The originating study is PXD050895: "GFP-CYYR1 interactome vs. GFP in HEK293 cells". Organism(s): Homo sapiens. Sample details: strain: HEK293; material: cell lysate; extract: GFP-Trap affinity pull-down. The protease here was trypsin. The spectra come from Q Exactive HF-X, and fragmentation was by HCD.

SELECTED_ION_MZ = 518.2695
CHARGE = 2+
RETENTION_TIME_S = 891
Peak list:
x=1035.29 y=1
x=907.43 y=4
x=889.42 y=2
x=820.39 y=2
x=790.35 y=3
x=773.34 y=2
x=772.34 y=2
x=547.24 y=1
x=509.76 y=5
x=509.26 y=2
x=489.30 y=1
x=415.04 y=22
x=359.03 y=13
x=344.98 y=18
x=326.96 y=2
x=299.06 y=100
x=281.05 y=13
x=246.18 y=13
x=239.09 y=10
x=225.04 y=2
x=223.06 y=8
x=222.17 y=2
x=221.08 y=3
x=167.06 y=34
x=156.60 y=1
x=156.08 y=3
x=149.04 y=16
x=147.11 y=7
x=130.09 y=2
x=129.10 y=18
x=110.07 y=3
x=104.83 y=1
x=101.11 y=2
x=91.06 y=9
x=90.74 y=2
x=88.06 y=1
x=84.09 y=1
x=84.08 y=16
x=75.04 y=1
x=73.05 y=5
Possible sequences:
1. KSESDKDVK (90%)
Mods: none; Chemical formula: C42H74N12O18; Monoisotopic mass: 1034.5244 Da; Precursor mass error: +0.0 ppm; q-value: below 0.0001; Protein: Serine/arginine-rich splicing factor 11 (SRSF11, Q05519); Location: 411-419; Neutral mass: 1034.524 Da; Order not shown by the fragments: E3-D5, K6-D7
Peak identities:
m/z 84.08: immonium K-NH3
m/z 101.11: a1
m/z 129.10: y1-H2O
m/z 130.09: y1-NH3
m/z 147.11: y1
m/z 246.18: y2
m/z 489.30: y4
m/z 509.26: p-H2O(2+)
m/z 509.76: p-NH3(2+)
m/z 547.24: b5
m/z 772.34: b7-H2O
m/z 773.34: b7-NH3
m/z 790.35: b7
m/z 820.39: y7
m/z 889.42: b8
m/z 907.43: y8